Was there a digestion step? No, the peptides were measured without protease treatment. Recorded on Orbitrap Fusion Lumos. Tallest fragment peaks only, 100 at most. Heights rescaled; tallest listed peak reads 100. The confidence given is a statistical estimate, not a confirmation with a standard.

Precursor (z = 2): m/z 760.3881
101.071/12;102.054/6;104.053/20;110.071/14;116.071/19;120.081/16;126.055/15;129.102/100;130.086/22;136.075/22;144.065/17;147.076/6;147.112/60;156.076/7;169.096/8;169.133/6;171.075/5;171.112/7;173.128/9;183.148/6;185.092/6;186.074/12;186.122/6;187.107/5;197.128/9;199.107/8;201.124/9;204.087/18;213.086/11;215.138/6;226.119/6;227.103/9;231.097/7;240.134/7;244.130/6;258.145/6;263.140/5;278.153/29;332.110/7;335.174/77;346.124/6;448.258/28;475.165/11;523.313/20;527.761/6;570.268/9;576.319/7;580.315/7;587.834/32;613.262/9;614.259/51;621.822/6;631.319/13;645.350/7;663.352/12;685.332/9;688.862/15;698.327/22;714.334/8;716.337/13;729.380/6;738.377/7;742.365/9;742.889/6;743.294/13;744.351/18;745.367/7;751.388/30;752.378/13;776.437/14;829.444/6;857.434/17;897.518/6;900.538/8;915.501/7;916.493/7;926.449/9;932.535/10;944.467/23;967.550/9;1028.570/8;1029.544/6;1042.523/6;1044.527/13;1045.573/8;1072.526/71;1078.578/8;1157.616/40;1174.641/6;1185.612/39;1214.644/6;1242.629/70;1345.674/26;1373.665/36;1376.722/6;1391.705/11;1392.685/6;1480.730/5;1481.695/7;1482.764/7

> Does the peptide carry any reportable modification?
Yes. Mods: acetylation on the N-terminus.

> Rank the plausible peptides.
[Acetyl]-TSDELRLSQIGMK (strong)

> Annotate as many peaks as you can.
immonium Q = 101.071, immonium E = 102.054, immonium M = 104.053, a(1) = 116.071, y(1)-H2O = 129.102, y(1)-NH3 = 130.086, b(1) = 144.065, y(1) = 147.112, IG internal = 171.112, LS-CO internal = 173.128, LS internal = 201.124, b(2)-H2O = 213.086, b(2) = 231.097, y(2) = 278.153, SDE internal = 332.110, y(3) = 335.174, b(3) = 346.124, y(4) = 448.258, b(4) = 475.165, y(9)++ = 523.313, b(9)-H2O++ = 527.761, y(5) = 576.319, y(10)++ = 587.834, b(11)++ = 621.822, y(11)++ = 645.350, y(6) = 663.352, y(12)++ = 688.862, b(6) = 744.351, parent-H2O++ = 751.388, y(7) = 776.437, a(7) = 829.444, b(7) = 857.434, y(8)-NH3 = 915.501, b(8)-H2O = 926.449, y(8) = 932.535, b(8) = 944.467, a(9) = 1044.527, b(9) = 1072.526, a(10) = 1157.616, b(10) = 1185.612, a(11) = 1214.644, b(11) = 1242.629, a(12) = 1345.674, b(12) = 1373.665, y(12) = 1376.722

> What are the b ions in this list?
b1, b2, b3, b4, b6, b7, b8, b9, b10, b11 and b12.